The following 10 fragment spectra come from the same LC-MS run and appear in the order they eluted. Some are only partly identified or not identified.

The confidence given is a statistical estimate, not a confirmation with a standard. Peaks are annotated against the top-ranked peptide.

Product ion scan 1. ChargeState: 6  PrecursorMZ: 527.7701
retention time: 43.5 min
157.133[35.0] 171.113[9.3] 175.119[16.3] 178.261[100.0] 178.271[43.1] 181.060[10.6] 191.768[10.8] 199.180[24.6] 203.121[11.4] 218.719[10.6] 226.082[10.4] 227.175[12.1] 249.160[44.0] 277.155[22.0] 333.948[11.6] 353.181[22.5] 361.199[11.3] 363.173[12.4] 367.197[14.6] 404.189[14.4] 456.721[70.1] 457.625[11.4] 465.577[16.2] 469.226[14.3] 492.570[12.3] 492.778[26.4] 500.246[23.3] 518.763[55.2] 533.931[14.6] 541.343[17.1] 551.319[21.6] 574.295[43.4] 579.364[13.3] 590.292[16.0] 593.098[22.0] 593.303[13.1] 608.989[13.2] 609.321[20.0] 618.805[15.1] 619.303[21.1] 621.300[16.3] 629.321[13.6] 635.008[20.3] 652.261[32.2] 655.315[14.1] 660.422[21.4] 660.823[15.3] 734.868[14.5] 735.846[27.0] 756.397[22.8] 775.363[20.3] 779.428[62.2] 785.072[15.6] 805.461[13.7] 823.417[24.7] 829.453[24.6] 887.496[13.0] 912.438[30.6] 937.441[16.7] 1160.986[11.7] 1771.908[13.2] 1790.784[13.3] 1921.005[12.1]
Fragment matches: 456.721 (y8^2), 157.133 (a2), 912.438 (y8), 735.846 (y13^2), 619.303 (b11^2 M+1), 635.008 (b17^3), 609.321 (y16^3 M+1), 937.441 (b8), 621.300 (y5), 590.292 (b10^2), 618.805 (b11^2), 469.226 (b8^2), 608.989 (y16^3)
Peptide call: ALSDHHIYLEGTLLKPNM(+15.99)VTPGHAC(+71.04)TQK 0.35

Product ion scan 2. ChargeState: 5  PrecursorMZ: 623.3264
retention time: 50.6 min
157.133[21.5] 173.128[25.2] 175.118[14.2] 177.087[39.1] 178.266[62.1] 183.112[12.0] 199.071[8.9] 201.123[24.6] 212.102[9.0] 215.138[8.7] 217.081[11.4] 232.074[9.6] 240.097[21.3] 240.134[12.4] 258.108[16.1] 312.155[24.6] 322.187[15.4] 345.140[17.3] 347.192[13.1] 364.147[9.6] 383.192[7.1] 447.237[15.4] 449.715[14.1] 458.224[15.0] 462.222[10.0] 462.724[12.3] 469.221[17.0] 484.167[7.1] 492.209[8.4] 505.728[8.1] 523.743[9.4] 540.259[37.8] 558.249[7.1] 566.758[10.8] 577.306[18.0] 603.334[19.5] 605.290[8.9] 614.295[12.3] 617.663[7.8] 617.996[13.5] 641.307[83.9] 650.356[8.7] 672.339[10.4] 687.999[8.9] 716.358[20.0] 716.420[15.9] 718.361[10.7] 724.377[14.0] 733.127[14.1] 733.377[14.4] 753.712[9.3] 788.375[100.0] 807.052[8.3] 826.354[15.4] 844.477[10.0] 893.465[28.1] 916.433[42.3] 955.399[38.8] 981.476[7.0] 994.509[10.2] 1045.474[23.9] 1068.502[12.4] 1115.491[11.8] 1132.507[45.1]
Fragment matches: -
Peptide call: not identified

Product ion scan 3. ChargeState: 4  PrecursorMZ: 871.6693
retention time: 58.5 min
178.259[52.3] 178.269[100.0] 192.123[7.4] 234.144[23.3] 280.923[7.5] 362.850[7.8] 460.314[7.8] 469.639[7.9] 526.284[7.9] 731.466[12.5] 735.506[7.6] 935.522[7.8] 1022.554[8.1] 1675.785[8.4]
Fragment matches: 234.144 (y2), 731.466 (y7), 1022.554 (y10), 935.522 (y9), 460.314 (y4)
Peptide call: KEAESC(+57.02)DWLQ(+0.98)GFQLTHSLGGGTGSGM(+15.99)GTLLLSK via the M+1 peak 0.30 or KEAESC(+57.02)DWLQGFQ(+0.98)LTHSLGGGTGSGM(+15.99)GTLLLSK via the M+1 peak 0.30

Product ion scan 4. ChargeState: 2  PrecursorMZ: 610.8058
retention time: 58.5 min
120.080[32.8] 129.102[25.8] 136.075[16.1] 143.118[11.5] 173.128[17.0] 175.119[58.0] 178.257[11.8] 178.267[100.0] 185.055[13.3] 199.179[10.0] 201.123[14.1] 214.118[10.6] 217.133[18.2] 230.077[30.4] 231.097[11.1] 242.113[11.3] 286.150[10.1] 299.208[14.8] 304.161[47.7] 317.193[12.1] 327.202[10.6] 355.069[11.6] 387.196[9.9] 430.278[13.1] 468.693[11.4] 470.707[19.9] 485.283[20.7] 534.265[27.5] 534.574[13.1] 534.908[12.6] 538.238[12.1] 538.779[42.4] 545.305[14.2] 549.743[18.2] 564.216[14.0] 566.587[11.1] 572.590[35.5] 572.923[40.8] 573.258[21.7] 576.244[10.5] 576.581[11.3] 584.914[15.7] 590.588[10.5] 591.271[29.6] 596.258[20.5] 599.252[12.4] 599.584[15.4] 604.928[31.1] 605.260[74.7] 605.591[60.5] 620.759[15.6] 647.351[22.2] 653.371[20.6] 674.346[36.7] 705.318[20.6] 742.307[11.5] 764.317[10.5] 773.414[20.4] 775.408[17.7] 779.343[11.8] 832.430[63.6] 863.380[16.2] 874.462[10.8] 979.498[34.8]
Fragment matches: 832.430 (y7), 538.779 (y9^2), 979.498 (y8), 120.080 (immonium F), 534.265 (y4), 647.351 (y5), 775.408 (y6), 242.113 (b3), 231.097 (y2), 214.118 (a3), 387.196 (y3)
Peptide call: SGPFGQIFRPD 0.50 or SGPFGQLFRPD 0.50

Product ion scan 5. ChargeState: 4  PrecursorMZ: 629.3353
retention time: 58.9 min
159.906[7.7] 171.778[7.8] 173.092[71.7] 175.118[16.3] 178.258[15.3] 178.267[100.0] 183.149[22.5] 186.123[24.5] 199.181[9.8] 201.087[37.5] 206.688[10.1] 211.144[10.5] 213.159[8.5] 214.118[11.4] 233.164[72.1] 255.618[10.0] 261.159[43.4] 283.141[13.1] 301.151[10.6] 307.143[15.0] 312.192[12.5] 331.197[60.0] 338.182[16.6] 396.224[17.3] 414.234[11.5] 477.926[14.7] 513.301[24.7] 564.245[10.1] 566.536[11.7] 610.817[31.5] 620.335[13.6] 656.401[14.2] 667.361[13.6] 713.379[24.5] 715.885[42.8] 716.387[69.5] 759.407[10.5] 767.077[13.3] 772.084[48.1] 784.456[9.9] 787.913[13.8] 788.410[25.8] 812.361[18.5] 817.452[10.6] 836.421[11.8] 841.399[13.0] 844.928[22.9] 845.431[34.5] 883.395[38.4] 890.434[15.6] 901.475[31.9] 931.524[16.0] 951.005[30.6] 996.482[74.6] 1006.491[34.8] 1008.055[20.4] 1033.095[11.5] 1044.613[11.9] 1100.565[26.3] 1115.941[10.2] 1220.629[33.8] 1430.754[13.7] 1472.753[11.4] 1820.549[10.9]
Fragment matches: 173.092 (a2), 716.387 (y12^2 M+1), 331.197 (y3), 772.084 (y21^3), 715.885 (y12^2), 201.087 (b2), 1006.491 (y8), 845.431 (y15^2 M+1), 1220.629 (y10), 901.475 (y16^2), 610.817 (y10^2), 951.005 (y17^2), 788.410 (y14^2 M+1), 713.379 (b7), 844.928 (y15^2), 787.913 (y14^2), 1430.754 (y12), 667.361 (y11^2), 312.192 (internal PIT), 836.421 (y15-NH3^2), 414.234 (internal N(+0.98)GKL), 301.151 (internal N(+0.98)GK), 759.407 (y13^2)
Peptide call: AEN(+0.98)GKLVINGSPITIFQERDPSK 0.90
Backbone bonds with an ion: 11 of 22; Order not fixed by the main ion series: A1-E2, N3-L6, T14-I15, F16-D20, P21-K23

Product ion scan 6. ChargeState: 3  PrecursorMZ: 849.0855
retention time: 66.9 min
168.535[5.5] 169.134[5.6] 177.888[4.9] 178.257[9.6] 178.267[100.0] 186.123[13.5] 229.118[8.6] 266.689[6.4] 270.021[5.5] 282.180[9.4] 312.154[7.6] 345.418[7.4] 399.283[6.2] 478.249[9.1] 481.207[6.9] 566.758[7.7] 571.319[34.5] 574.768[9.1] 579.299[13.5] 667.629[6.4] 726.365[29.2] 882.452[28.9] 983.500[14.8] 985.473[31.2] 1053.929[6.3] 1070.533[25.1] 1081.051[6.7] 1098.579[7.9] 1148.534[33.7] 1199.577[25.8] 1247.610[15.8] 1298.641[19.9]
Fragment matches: 1148.534 (b10), 985.473 (b9), 726.365 (y6), 882.452 (y8), 1199.577 (y11), 1070.533 (y10), 1298.641 (y12), 1247.610 (b11), 983.500 (y9), 579.299 (y5), 282.180 (b2-NH3), 478.249 (y4), 574.768 (b10^2), 229.118 (internal VE)
Peptide call: IK(+57.02)WGDAGAEYVVESTGVFTTTEK 0.25 or (+57.02)-IKWGDAGAEYVVESTGVFTTTEK 0.10

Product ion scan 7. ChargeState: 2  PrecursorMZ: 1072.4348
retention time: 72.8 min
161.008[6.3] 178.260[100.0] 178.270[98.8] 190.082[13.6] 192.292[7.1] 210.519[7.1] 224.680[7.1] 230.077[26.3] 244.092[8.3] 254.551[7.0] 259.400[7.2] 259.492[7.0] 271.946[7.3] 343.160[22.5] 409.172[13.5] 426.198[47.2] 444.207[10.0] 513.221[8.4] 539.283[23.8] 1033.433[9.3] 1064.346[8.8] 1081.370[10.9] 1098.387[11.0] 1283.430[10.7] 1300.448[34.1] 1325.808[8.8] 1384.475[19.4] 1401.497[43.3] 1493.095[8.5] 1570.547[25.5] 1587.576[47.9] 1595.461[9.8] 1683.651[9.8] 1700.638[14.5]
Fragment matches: 1587.576 (y14), 426.198 (b4-H2O), 1401.497 (y13), 1300.448 (y12), 230.077 (b2), 1570.547 (y14-NH3), 539.283 (b5-H2O), 343.160 (b3), 1384.475 (y13-NH3), 190.082 (y2), 1098.387 (y10), 1081.370 (y10-NH3), 1283.430 (y12-NH3), 444.207 (b4), 244.092 (internal DQ)
Peptide call: DNLTLWTSDQQDEEAGEGN + a sodium ion in place of a proton (+21.982 Da) (site open) 0.40

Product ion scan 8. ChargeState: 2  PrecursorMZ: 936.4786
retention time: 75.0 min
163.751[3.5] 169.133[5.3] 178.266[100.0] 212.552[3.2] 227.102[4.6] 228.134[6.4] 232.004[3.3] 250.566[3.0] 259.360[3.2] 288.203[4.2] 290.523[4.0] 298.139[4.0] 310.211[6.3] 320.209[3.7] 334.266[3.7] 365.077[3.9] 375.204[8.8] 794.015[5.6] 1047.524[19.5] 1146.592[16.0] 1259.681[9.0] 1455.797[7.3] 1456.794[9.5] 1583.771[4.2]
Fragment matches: 1047.524 (y10), 1146.592 (y11), 1456.794 (y14 M+1), 1259.681 (y12), 1455.797 (y14), 310.211 (internal PVI)
Peptide call: GEETPVIVGSALC(+57.02)ALE(+14.02)GR 0.35

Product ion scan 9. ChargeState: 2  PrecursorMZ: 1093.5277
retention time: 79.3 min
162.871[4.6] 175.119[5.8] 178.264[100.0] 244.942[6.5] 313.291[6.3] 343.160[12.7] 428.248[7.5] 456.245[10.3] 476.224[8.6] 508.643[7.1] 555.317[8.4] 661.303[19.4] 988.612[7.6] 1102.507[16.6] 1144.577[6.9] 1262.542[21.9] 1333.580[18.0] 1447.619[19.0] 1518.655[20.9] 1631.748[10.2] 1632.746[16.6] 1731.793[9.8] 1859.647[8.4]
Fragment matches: 1262.542 (y10), 1518.655 (y13), 661.303 (y5), 1447.619 (y12), 1333.580 (y11), 1102.507 (y9), 1632.746 (y14 M+1), 343.160 (b4), 456.245 (b5), 1631.748 (y14), 476.224 (y3), 555.317 (b6), 428.248 (a5), 175.119 (y1)
Peptide call: DLGGIVLANAC(+57.02)GPC(+71.04)IGQWDR 0.70

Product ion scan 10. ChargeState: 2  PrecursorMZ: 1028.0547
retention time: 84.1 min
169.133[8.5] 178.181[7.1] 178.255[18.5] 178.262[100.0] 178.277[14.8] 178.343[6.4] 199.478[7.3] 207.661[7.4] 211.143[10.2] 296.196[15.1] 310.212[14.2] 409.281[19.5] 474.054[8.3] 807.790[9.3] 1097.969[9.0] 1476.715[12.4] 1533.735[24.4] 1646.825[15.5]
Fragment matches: -
Peptide call: no reliable match

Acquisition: Baboons were injected in the striatum with small or large alpha-synuclein proteopathic seeds purified from Parkinson's disease brains to study prion-like spreading in primates. Proteomics of the putamen (local) and entorhinal cortex (distant) was performed to assess temporal and spatial responses to seed injection. The digesting enzyme was trypsin. Which instrument and fragmentation? Orbitrap Fusion Lumos and HCD.